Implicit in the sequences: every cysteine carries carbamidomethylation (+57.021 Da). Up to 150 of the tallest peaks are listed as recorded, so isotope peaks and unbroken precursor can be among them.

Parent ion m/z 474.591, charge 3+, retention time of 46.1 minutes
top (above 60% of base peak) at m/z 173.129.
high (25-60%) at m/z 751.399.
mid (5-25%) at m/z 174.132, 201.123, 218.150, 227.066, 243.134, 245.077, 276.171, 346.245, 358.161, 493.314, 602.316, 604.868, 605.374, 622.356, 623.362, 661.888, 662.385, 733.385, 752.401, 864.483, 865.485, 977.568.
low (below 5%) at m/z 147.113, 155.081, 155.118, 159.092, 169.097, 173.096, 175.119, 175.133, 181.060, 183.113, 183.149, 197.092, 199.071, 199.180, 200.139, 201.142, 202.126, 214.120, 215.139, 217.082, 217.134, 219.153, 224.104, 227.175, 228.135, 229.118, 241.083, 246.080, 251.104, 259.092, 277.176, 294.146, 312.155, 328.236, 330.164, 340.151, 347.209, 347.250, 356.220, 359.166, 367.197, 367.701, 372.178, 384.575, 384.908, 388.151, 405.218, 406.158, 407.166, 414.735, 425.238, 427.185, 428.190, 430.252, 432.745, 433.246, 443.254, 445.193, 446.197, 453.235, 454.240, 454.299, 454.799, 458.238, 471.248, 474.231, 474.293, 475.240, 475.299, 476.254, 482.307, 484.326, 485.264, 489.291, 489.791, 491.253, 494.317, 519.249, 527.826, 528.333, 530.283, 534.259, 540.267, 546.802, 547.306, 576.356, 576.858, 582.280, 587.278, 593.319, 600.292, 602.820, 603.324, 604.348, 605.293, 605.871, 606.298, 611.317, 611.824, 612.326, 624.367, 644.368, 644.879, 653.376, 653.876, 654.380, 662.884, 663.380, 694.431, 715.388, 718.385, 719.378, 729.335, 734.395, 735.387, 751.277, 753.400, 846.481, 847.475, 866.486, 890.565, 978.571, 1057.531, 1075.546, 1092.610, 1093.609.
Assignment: SIEDLLEEFKAK
Confidence in the match: almost certain
Mods: none
Theoretical neutral mass: 1420.7450 Da
Precursor neutral mass: 1420.751 Da
Peaks accounted for:
147.113,y1
173.129,a2
174.132,a2 M+1
175.133,a2 M+2
183.113,b2-H2O
199.180,LL-CO internal
200.139,y2-H2O
201.123,b2
201.142,y2-H2O M+1
202.126,b2 M+1
215.139,IE-CO internal
217.082,ED-CO internal
218.150,y2
219.153,y2 M+1
227.066,ED-H2O internal
227.175,LL internal
229.118,DL internal
241.083,EE-H2O internal
243.134,IE internal
245.077,ED internal
246.080,ED internal M+1
259.092,EE internal
276.171,FK internal
277.176,FK internal M+1
312.155,b3-H2O
328.236,y3-H2O
330.164,b3
340.151,IED-H2O internal
346.245,y3
347.209,FKA internal
347.250,y3 M+1
356.220,LLE internal
358.161,IED internal
359.166,IED internal M+1
367.197,y6-H2O++
367.701,y6-H2O++ M+1
372.178,LEE internal
388.151,EEF-H2O internal
406.158,EEF internal
427.185,b4-H2O
428.190,b4-H2O M+1
432.745,y7++
433.246,y7++ M+1
445.193,b4
446.197,b4 M+1
471.248,IEDL internal
475.299,y4-H2O
476.254,EFKA internal
485.264,LLEE internal
489.291,y8++
489.791,y8++ M+1
493.314,y4
494.317,y4 M+1
519.249,LEEF internal
534.259,EEFK internal
540.267,b5-H2O
546.802,y9++
547.306,y9++ M+1
602.316,y10-H2O++
602.820,y10-H2O++ M+1
603.324,y10-H2O++ M+2
604.348,y5-H2O
611.317,y10++
611.824,y10++ M+1
612.326,y10++ M+2
622.356,y5
623.362,y5 M+1
624.367,y5 M+2
733.385,y6-H2O
734.395,y6-H2O M+1
751.399,y6
752.401,y6 M+1
753.400,y6 M+2
846.481,y7-H2O
864.483,y7
865.485,y7 M+1
866.486,y7 M+2
977.568,y8
978.571,y8 M+1

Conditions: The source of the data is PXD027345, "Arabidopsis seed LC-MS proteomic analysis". The sample originates from Arabidopsis thaliana. Freeze-dried seeds extracted in Tris/sucrose/KCl/MgCl2 buffer with cycloheximide and chloramphenicol; chloroform/methanol precipitation; tryptic digest; Oasis HLB SPE cleanup; nanoAcquity 2-D UPLC coupled to Q Exactive HF. The sample: strain: Columbia-0; material: germinating seeds; genotype: wild type; extract: total protein, chloroform/methanol precipitation, tryptic digest. Enzymatic digestion was performed using trypsin. How were the spectra acquired? On Q Exactive HF, using HCD.